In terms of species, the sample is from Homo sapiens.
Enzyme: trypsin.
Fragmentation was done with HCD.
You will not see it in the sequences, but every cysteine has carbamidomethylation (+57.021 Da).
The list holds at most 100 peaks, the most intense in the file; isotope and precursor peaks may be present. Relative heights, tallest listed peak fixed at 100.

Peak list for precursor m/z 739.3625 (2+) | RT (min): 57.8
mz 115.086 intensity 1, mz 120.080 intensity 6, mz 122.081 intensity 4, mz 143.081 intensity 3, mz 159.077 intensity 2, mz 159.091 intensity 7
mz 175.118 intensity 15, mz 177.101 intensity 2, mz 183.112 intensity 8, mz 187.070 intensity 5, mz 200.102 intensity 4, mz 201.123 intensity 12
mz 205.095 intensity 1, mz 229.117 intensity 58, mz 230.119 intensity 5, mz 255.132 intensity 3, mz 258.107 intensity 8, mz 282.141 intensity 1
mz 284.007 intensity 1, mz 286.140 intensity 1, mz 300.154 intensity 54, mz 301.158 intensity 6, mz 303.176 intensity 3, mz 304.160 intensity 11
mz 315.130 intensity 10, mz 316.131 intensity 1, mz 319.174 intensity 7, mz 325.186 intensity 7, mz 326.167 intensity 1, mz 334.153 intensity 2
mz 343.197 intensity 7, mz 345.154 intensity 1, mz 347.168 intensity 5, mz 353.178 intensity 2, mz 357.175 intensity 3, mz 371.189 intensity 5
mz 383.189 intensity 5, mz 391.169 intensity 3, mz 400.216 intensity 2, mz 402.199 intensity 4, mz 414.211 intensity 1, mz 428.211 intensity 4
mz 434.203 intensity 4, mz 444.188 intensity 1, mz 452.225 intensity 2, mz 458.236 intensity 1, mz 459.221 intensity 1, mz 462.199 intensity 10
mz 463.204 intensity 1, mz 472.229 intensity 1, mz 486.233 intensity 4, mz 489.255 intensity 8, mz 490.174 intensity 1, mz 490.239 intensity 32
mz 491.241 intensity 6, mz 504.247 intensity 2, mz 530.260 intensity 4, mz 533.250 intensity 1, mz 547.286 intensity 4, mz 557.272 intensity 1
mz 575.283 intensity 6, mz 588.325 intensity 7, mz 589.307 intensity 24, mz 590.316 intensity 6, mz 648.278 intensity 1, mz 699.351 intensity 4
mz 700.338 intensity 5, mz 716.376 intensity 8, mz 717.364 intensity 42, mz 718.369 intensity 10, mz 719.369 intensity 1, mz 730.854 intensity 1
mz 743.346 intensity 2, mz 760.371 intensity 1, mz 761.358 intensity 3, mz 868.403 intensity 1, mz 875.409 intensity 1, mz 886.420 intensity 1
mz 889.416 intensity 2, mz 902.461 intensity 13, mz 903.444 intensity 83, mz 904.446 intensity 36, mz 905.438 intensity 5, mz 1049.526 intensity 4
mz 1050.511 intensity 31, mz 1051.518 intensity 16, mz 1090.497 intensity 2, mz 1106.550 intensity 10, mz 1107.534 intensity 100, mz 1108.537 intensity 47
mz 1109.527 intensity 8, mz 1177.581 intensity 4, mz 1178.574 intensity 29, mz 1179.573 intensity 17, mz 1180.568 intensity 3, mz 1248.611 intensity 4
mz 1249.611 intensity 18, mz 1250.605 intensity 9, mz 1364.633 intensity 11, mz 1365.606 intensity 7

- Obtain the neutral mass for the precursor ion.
  1476.710 Da, which is the difference m/z − 1.00728 multiplied by 2.

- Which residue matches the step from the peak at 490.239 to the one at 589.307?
  The spacing of 99.068 matches valine (V), whose residue mass is 99.068.

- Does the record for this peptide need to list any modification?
  Yes - deamidation on Q11.

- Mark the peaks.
  175.118 = y1; 304.160 = y2; 490.239 = y3; 589.307 = y4; 717.364 = y5; 903.444 = y6; 452.225 = y6++; 1050.511 = y7; 1107.534 = y8; 1178.574 = y9; 1249.611 = y10; 1364.633 = y11; 229.117 = b2; 300.154 = b3; 371.189 = b4; 428.211 = b5; 575.283 = b6; 761.358 = b7; 889.416 = b8; 472.229 = y3-H2O; 700.338 = y5-NH3; 886.420 = y6-NH3; 1090.497 = y8-NH3; 282.141 = b3-H2O; 353.178 = b4-H2O; 557.272 = b6-H2O; 743.346 = b7-H2O; 201.123 = a2; 343.197 = a4; 400.216 = a5; 547.286 = a6; 730.854 = precursor-NH3++; 115.086 = internal AA-CO; 143.081 = internal AA; 159.077 = internal DA-CO; 177.101 = internal GF-CO; 187.070 = internal DA; 200.102 = internal AAG; 205.095 = internal GF; 258.107 = internal DAA; 315.130 = internal DAAG; 334.153 = internal FW; 347.168 = internal AAGF; 414.211 = internal WQV; 120.080 = imm. F; 159.091 = imm. W; 230.119 = b2 isotope; 301.158 = b3 isotope; 316.131 = internal DAAG isotope; 491.241 = y3 isotope; 590.316 = y4 isotope; 718.369 = y5 isotope; 719.369 = y5 2nd isotope; 904.446 = y6 isotope; 1051.518 = y7 isotope; 1108.537 = y8 isotope; 1179.573 = y9 isotope; 1180.568 = y9 2nd isotope; 1250.605 = y10 isotope

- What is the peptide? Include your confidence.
  LDAAGFWQVWQ(+0.98)R, very strong, 99%

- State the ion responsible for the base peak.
  The peak at m/z 1107.534 is assigned to y8, which represents the last 8 residues (GFWQVWQR), charge 1+.

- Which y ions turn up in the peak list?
  y1, y2, y3, y4, y5, y6, y7, y8, y9, y10 and y11.